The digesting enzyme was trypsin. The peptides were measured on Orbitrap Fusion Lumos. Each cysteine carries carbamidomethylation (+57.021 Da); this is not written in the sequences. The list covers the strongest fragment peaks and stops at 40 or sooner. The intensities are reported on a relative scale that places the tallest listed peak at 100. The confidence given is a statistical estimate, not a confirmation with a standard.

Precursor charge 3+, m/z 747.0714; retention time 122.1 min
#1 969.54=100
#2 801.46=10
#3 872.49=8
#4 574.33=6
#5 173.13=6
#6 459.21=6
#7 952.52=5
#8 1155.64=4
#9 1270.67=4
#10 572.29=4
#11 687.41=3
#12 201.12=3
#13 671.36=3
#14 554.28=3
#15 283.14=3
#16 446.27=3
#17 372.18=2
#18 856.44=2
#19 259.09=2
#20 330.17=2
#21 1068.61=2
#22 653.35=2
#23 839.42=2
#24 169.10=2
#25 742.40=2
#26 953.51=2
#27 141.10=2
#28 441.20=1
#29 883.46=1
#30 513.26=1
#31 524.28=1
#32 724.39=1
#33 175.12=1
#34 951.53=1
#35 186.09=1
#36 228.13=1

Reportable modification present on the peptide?
No modifications to list.

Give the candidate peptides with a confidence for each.
SIEEIVANLDSVPANIQTAVR
Match confidence: near certain

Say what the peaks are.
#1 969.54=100 [y(9)]
#2 801.46=10 [y(7)]
#3 872.49=8 [y(8)]
#4 574.33=6 [y(5)]
#5 173.13=6 [a(2)]
#6 459.21=6 [b(4)]
#7 952.52=5 [y(9)-NH3]
#8 1155.64=4 [y(11)]
#9 1270.67=4 [?]
#10 572.29=4 [b(5)]
#11 687.41=3 [y(6)]
#12 201.12=3 [b(2)]
#13 671.36=3 [b(6)]
#14 554.28=3 [b(5)-H2O]
#15 283.14=3 [int PAN]
#16 446.27=3 [y(4)]
#17 372.18=2 [int IEE]
#18 856.44=2 [b(8)]
#19 259.09=2 [int EE]
#20 330.17=2 [b(3)]
#21 1068.61=2 [y(10)]
#22 653.35=2 [b(6)-H2O]
#23 839.42=2 [b(8)-NH3]
#24 169.10=2 [int PA]
#25 742.40=2 [b(7)]
#26 953.51=2 [?]
#27 141.10=2 [int PA-CO]
#28 441.20=1 [b(4)-H2O]
#29 883.46=1 [?]
#30 513.26=1 [?]
#31 524.28=1 [int PANIQ]
#32 724.39=1 [b(7)-H2O]
#33 175.12=1 [y(1)]
#34 951.53=1 [?]
#35 186.09=1 [int AN]
#36 228.13=1 [int NL]

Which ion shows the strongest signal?
m/z 969.54 = y(9); the last 9 residues (PANIQTAVR), charge 1+.

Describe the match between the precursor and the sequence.
Calc. m/z 747.0691, error +3.0 ppm.

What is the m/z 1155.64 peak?
The ion y(11) accounts for m/z 1155.64: the last 11 residues (SVPANIQTAVR), charge 1+.